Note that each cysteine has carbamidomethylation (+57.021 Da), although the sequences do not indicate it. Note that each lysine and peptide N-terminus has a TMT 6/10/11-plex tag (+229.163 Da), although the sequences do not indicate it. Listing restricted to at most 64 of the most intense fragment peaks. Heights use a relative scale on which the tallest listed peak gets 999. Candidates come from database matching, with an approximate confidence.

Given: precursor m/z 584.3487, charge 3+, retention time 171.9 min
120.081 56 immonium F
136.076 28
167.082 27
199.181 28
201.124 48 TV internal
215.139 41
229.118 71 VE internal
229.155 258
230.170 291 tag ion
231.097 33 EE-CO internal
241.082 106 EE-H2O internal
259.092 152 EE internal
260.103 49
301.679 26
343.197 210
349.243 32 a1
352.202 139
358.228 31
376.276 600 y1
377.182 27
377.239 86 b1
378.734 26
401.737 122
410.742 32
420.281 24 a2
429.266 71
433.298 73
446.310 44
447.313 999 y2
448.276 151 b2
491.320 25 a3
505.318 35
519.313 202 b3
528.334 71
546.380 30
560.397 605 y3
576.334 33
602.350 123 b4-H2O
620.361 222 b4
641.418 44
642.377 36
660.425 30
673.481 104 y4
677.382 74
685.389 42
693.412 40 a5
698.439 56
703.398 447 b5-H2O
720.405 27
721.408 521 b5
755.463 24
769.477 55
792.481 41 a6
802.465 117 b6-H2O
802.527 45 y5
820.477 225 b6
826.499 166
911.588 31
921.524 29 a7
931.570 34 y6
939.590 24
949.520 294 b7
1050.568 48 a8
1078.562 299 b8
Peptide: FAATTVEEILAK, 99%
PTMs: only the fixed ones
Calculated monoisotopic mass: 1750.0282 Da
Mass error: -2.3 ppm
Bond coverage: 11 of 11
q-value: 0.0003
Protein's organism: Homo sapiens
Neutral mass: 1750.024 Da

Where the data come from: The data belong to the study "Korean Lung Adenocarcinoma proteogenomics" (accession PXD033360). organism=Homo sapiens. The sample: material: lung tissue; clinical group: never-smoker lung adenocarcinoma without EGFR or ALK alteration; extract: tryptic peptides, high-pH reversed-phase fraction, global proteome; fraction: 12. Proteolysis: trypsin. Fragmentation by HCD; spectra measured on Q Exactive.